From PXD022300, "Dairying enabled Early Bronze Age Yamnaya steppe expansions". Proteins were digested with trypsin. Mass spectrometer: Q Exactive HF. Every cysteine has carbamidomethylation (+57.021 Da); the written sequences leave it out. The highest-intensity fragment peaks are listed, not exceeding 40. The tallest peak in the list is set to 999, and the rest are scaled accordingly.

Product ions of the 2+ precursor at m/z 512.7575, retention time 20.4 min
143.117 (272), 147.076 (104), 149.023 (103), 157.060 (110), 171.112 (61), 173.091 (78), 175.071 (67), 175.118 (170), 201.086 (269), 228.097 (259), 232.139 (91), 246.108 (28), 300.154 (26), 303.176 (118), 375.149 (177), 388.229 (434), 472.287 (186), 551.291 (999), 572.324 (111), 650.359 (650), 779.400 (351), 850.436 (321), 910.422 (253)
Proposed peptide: SSAEVYGVGR - very high
Modifications: none; Formula: C43H69N13O16; Monoisotopic mass: 1023.4985 Da; Bond coverage: 7 of 9; Precursor neutral mass: 1023.500 Da; Order not fixed by the main ion series: G7-V8
Interpreted peaks: y1 (175.118), y2 (232.139), y4 (388.229), y5 (551.291), y6 (650.359), y7 (779.400), y8 (850.436), b2 (175.071), b3 (246.108), b4 (375.149), b2-H2O (157.060), b3-H2O (228.097), a2 (147.076), int AE-CO (173.091), int AE (201.086), int AEV (300.154)